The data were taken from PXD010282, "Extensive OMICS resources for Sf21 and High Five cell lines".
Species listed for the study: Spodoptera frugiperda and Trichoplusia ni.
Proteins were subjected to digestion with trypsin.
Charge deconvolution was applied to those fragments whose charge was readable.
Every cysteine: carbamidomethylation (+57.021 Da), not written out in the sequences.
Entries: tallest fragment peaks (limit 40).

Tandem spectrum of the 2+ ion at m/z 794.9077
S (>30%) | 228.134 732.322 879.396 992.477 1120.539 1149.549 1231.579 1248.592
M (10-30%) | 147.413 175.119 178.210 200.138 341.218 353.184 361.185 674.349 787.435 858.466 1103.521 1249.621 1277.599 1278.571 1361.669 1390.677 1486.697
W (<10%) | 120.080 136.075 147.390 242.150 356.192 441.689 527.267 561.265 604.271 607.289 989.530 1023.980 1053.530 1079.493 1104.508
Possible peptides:
1. INIQQLFQQDADR (confidence 99%)
Mods: none; Elemental formula: C68H109N21O23; Theoretical neutral mass: 1587.8005 Da; Precursor error: +0.2 ppm; Intensity explained: 64%; Protein: Glucose-6-phosphate isomerase (LOC113494316, A0A7E5VJE9); Location: 27-39; Species: Trichoplusia ni; Residues the ladder does not order: I1-N2, Q9-D10, A11-D12
Marked peaks: 879.396 is y7 | 1120.539 is y9 | 992.477 is y8 | 228.134 is b2 | 1248.592 is y10 | 732.322 is y6 | 1231.579 is y10-NH3 | 175.119 is y1 | 1361.669 is y11 | 361.185 is y3 | 1103.521 is y9-NH3 | 200.138 is a2 | 341.218 is b3 | 242.150 is internal IQ | 604.271 is y5 | 120.080 is immonium F | 356.192 is internal NIQ